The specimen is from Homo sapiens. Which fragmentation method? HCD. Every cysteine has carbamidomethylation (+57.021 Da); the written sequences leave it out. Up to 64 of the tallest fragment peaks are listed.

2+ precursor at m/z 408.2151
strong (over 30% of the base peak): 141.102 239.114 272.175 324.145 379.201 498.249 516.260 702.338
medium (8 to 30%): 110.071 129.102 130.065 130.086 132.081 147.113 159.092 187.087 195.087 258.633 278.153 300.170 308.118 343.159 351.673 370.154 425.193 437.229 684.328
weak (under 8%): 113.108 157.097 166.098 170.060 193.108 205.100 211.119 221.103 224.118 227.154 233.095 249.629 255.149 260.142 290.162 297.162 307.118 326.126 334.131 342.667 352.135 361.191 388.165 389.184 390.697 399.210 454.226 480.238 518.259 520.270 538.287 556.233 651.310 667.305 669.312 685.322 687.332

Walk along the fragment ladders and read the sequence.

Neutral mass 814.416 Da (precursor m/z 408.2151, 2+).

y ladder as read from the C-terminus, with water plus a proton (19.018) as the base:
y1 147.113: +128.095 = K
y2 278.153: +131.040 = M
y3 379.201: +101.048 = T
y4 516.260: +137.059 = H
y5 702.338: +186.078 = W
From the last y ion up to MH+: 113.08 = L/I

b-ion ladder, read starting at the N-terminus, from a single proton (1.007):
b2 300.170: +299.163 = a mass that would fit L/I + W
b3 437.229: +137.059 = H
b5 669.312: +232.083 = a mass that would fit M + T
Last b ion to whole peptide (MH+, less water): 128.10 = K

The spectrum matches LWHTMK, whose calculated mass is 814.416 Da. The ladders do not distinguish L from I.

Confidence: 98%
Assignments: 147.113 y1, 278.153 y2, 379.201 y3, 516.260 y4, 258.633 y4^2, 702.338 y5, 351.673 y5^2, 300.170 b2, 437.229 b3, 669.312 b5, 129.102 y1-18, 130.086 y1-17, 260.142 y2-18, 361.191 y3-18, 498.249 y4-18, 249.629 y4-18^2, 684.328 y5-18, 342.667 y5-18^2, 343.159 y5-17^2, 520.270 b4-18, 651.310 b5-18, 272.175 a2, 399.210 precursor-18^2, 205.100 internal TM-28, 211.119 internal HT-28, 221.103 internal HT-18, 233.095 internal TM, 239.114 internal HT, 324.145 internal WH, 370.154 internal HTM, 425.193 internal WHT, 556.233 internal WHTM, 110.071 Imm-H, 159.092 Imm-W